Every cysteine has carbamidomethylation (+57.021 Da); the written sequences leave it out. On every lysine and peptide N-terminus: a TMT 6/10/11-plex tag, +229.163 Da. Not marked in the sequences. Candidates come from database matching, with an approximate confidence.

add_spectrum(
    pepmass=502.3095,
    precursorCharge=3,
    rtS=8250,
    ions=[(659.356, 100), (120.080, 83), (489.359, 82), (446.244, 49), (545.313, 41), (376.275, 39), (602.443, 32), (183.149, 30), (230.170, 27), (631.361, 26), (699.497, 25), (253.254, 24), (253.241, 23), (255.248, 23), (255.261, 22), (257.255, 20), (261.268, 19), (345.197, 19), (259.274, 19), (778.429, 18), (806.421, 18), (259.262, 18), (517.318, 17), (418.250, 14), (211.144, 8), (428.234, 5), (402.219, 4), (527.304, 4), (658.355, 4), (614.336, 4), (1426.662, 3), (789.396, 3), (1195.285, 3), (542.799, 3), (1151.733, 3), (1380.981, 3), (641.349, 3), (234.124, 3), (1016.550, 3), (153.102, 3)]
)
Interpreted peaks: 376.275 -> y1 +K, 489.359 -> y2 +L, 602.443 -> y3 +I, 699.497 -> y4 +P, 345.197 -> b1 +D, 446.244 -> b2 +T, 545.313 -> b3 +V, 659.356 -> b4 +N, 806.421 -> b5 +F, 428.234 -> b2-H2O, 527.304 -> b3-H2O, 641.349 -> b4-H2O, 789.396 -> b5-NH3, 418.250 -> a2, 517.318 -> a3, 631.361 -> a4, 778.429 -> a5, 183.149 -> int. PI-CO, 211.144 -> int. PI, 120.080 -> immonium F, 230.170 -> whole tag
Best match: DTVNFPILK
Match confidence: 0.99
Other candidates: n/a
Modifications: only the fixed ones; Elemental formula: C65[13C]8H119N13[15N]2O18; Monoisotopic mass: 1503.9067 Da; Error: +0.0 ppm; Bonds covered: 8 of 8; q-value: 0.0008

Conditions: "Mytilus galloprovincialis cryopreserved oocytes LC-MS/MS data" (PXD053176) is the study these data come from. The biological material was derived from Mytilus galloprovincialis. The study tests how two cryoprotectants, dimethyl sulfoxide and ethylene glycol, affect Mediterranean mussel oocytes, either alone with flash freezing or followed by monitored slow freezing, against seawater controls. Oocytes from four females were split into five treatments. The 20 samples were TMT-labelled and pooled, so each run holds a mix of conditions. Recorded for this sample: material: oocytes; multiplexed conditions: seawater control, DMSO 1.5 M, ethylene glycol 1.5 M, each cryoprotectant with flash freezing or monitored slow freezing; fraction: 6. The sample was digested using trypsin. MS instrument: LTQ Orbitrap Elite.